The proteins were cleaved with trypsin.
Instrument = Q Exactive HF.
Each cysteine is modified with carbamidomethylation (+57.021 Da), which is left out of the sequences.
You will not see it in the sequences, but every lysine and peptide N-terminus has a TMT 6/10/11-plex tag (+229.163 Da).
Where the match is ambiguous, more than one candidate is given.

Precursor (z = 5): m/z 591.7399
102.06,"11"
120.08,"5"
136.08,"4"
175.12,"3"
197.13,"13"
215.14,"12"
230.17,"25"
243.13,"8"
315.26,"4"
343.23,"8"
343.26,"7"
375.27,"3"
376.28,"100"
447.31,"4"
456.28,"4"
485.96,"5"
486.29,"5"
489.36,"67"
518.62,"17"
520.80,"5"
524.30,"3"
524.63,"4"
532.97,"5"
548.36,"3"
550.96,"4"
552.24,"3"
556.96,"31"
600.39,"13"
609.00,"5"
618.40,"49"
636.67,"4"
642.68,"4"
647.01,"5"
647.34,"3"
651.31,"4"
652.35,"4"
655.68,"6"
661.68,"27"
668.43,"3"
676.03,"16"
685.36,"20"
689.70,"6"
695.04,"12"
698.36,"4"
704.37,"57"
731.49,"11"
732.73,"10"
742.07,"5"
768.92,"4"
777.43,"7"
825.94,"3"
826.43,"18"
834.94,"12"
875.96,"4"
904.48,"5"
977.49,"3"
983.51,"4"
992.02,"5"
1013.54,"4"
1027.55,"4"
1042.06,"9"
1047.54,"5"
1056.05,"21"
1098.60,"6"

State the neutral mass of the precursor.
It comes to 2953.663 Da, via (m/z − 1.00728) × 5.

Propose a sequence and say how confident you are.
{"IVSRPEELREDDVGTGAGLLEIK": 0.99}

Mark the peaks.
m/z 376.28: y1
m/z 489.36: y2
m/z 704.37: b18(3+)
m/z 618.40: y3
m/z 556.96: b12(3+)
m/z 661.68: b16(3+)
m/z 230.17: intact tag
m/z 1056.05: b18(2+)
m/z 685.36: b17(3+)
m/z 826.43: b12-NH3(2+)
m/z 518.62: b11(3+)
m/z 600.39: y3-H2O
m/z 834.94: b12(2+)
m/z 215.14: int. EL-CO
m/z 731.49: y4
m/z 102.06: immonium E
m/z 243.13: int. EL
m/z 343.23: b4(2+)
m/z 777.43: b11(2+)
m/z 343.26: b1
m/z 742.07: b19(3+)
m/z 992.02: b16(2+)
m/z 1047.54: b18-NH3(2+)
m/z 520.80: b7(2+)
m/z 904.48: b14-NH3(2+)
m/z 609.00: b14(3+)
m/z 875.96: b13-NH3(2+)
m/z 642.68: b15(3+)
m/z 1027.55: b17(2+)
m/z 768.92: b11-NH3(2+)
m/z 983.51: b16-NH3(2+)
m/z 456.28: b6(2+)
m/z 315.26: a1
m/z 668.43: b4-NH3
m/z 825.94: b12-H2O(2+)

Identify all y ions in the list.
y1, y2, y3 and y4.

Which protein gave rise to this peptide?
T-complex protein 1 subunit gamma (Cct3, P80318), residues 331 to 353.

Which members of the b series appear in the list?
b1, b4, b6, b7, b11, b12, b14, b15, b16, b17, b18 and b19.